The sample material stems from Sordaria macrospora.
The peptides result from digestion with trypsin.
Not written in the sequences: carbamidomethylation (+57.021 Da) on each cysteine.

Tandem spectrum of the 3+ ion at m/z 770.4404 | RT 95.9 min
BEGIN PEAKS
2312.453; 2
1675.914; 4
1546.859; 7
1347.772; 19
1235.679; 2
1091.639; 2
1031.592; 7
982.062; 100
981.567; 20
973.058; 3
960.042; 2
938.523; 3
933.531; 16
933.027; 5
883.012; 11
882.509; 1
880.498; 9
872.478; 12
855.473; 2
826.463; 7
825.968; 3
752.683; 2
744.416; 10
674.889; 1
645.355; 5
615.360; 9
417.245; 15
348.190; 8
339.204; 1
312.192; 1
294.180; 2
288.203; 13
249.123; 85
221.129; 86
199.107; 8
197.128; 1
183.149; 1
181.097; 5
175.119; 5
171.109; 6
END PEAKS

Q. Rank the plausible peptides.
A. {"TFVPTLFRPPAPIQVLDELR": 0.99}

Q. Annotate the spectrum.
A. 175.119 -> y1; 181.097 -> internal PT-H2O; 197.128 -> internal VP; 199.107 -> internal PT; 221.129 -> a2; 249.123 -> b2; 288.203 -> y2; 294.180 -> internal PTL-H2O; 312.192 -> internal PTL; 339.204 -> internal PIQ; 348.190 -> b3; 417.245 -> y3; 615.360 -> internal PTLFR; 645.355 -> y5; 744.416 -> y6; 825.968 -> y14²⁺; 855.473 -> y7-NH3; 872.478 -> y7; 882.509 -> y15²⁺; 933.027 -> y16²⁺; 938.523 -> b17-NH3²⁺; 973.058 -> y17-NH3²⁺; 981.567 -> y17²⁺; 1347.772 -> y12

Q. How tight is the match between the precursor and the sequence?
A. We calculate m/z 770.4387, so the error is +2.2 ppm.

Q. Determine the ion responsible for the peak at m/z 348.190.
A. The m/z 348.190 peak is b3, meaning the first 3 residues (TFV), charge 1+.

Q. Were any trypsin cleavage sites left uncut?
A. No, none.